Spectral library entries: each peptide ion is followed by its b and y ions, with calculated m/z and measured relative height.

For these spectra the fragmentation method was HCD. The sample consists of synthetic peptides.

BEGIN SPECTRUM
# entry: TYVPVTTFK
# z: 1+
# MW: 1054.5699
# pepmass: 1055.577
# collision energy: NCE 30
m/z              интенсивность    отнесение
--------------------------------------------------
692.398          999              y6
496.277          330              y4
265.118          200              b2
395.229          160              y3
791.466          100              y7
364.187          80               b3
294.181          70               y2
461.239          60               b4
147.113          40               y1
595.345          20               y5
661.356          20               b6
762.403          20               b7
END SPECTRUM

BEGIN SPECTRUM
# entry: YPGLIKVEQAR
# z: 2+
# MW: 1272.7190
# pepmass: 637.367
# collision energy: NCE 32
m/z              интенсивность    отнесение
--------------------------------------------------
555.835          999              y10^2
730.421          480              y6
843.505          390              y7
602.326          270              y5
318.145          160              b3
431.229          140              b4
507.309          140              y9^2
503.257          130              y4
261.123          100              b2
175.119          80               y1
544.313          80               b5
374.215          70               y3
956.589          70               y8
365.714          40               y6^2
1110.663         40               y10
422.256          30               y7^2
478.798          30               y8^2
246.156          20               y2
672.408          20               b6
771.476          10               b7
900.519          10               b8
END SPECTRUM

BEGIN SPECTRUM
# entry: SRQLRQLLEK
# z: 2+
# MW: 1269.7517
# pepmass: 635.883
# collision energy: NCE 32
m/z              интенсивность    отнесение
--------------------------------------------------
562.830          999              b9^2
147.113          270              y1
1027.626         243              y8
244.140          189              b2
276.155          189              y2
498.309          189              b8^2
321.196          108              b5^2
385.225          108              b6^2
441.767          108              b7^2
630.382          81               y5
641.384          81               b5
389.239          54               y3
END SPECTRUM

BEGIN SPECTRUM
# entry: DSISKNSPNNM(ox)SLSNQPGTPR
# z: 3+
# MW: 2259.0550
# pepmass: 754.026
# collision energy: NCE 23
m/z              интенсивность    отнесение
--------------------------------------------------
527.294          999              y5
856.427          583              y8
272.172          472              y2
867.392          361              b16^2
972.963          305              y18^2
602.767          278              b11^2
732.352          222              b7
764.862          222              y14^2
769.395          208              y7
264.150          153              y5^2
1056.543         153              y10
655.352          125              y6
969.511          125              y9
646.283          97               b12^2
403.182          69               b4
529.249          69               b10^2
702.825          69               b13^2
746.341          69               b14^2
803.362          69               b15^2
943.448          69               b9
994.953          69               b19^2
316.150          55               b3
373.219          55               y3
602.293          55               y11^2
645.320          55               b6
659.314          55               y12^2
929.447          55               y17^2
203.066          42               b2
430.241          42               y4
485.259          42               y9^2
531.277          42               b5
808.378          42               y15^2
944.429          42               b18^2
1029.505         42               y19^2
385.201          28               y7^2
428.717          28               y8^2
865.400          28               y16^2
1203.579         28               y11
1204.526         28               b11
175.119          14               y1
328.180          14               y6^2
528.775          14               y10^2
1291.558         14               b12
END SPECTRUM

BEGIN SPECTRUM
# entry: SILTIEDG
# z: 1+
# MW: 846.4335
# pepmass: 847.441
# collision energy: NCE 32
m/z              интенсивность    отнесение
--------------------------------------------------
201.123          999              b2
415.255          690              b4
314.207          490              b3
320.109          200              y3
433.193          73               y4
191.066          54               y2
528.339          54               b5
534.241          54               y5
647.325          18               y6
657.382          18               b6
END SPECTRUM

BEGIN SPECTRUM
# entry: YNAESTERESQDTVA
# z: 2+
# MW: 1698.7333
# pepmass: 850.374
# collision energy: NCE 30
m/z              интенсивность    отнесение
--------------------------------------------------
278.114          999              b2
349.151          360              b3
1222.555         320              y11
1410.577         240              b12
1295.550         230              b11
756.316          220              b13^2
189.123          200              y2
705.792          200              b12^2
478.193          170              b4
1511.625         160              b13
1135.523         150              y10
1167.491         150              b10
1422.634         150              y13
1351.597         140              y12
1080.459         120              b9
648.279          90               b11^2
666.273          90               b6
565.225          80               b5
951.417          80               b8
END SPECTRUM

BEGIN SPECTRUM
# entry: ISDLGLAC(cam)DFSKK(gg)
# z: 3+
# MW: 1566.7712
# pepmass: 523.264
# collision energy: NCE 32
m/z              интенсивность    отнесение
--------------------------------------------------
738.378          999              y5
898.409          999              y6
969.446          909              y7
201.123          899              b2
476.283          769              y3
623.351          669              y4
316.150          649              b3
486.256          649              b5
389.251          519              y2
261.156          470              y1
1139.551         330              y9
449.708          260              y6^2
599.340          220              b6
1082.530         180              y8
541.769          130              y8^2
670.377          100              b7
626.821          80               y10^2
485.227          70               y7^2
570.279          70               y9^2
429.234          50               b4
END SPECTRUM

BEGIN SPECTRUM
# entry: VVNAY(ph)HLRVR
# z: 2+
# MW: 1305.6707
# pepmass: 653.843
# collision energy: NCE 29
m/z              интенсивность    отнесение
--------------------------------------------------
554.774          999              y8^2
604.308          609              y9^2
1108.541         460              y8
175.119          340              y1
680.431          260              y5
923.461          260              y6
199.144          210              b2
313.187          210              b3
497.753          180              y7^2
430.288          170              y3
340.719          160              y5^2
543.373          160              y4
994.498          140              y7
274.187          130              y2
1132.566         110              b9
462.234          100              y6^2
764.313          100              b6
1033.498         100              b8
384.224          80               b4
627.254          60               b5
END SPECTRUM